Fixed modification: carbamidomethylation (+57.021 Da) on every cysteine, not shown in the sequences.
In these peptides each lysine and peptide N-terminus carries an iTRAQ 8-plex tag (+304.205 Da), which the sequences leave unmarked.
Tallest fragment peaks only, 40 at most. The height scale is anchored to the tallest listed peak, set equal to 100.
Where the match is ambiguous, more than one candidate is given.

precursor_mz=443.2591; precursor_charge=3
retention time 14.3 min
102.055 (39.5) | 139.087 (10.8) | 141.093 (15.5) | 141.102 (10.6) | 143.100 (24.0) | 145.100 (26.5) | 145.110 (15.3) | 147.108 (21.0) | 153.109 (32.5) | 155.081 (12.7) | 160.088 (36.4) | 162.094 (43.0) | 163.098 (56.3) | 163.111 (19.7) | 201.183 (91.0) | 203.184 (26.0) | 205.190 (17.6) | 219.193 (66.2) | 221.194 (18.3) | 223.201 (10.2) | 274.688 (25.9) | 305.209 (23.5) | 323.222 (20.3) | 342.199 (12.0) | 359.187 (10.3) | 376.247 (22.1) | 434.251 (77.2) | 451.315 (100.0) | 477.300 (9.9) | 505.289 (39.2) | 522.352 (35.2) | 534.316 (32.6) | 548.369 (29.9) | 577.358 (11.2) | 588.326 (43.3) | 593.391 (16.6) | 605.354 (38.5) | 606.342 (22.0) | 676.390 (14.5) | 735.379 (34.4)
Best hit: EATEAAK
Chance of being right: 0.99
Other candidates: n/a
Modified residues: only the fixed ones | Formula: C43[13C]14H98N14[15N]2O19 | Error: -3.7 ppm | Bonds covered: 6 of 6 | Protein: Alpha-2-HS-glycoprotein (AHSG, P02765) | Precursor neutral mass: 1326.755 Da | Order taken from the database: none
Identified fragments:
m/z 102.055: immonium E
m/z 305.209: intact tag
m/z 434.251: b1
m/z 451.315: y1
m/z 477.300: a2
m/z 505.289: b2
m/z 522.352: y2
m/z 588.326: b3-H2O
m/z 593.391: y3
m/z 606.342: b3
m/z 735.379: b4

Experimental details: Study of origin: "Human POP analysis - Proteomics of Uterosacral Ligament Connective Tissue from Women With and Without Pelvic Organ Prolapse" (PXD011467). The sample under study is from Homo sapiens. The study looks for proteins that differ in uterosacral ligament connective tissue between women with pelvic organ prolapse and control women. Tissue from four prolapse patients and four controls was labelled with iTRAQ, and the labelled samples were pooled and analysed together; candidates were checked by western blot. The peptides result from digestion with trypsin. Instrument for these spectra: Q Exactive.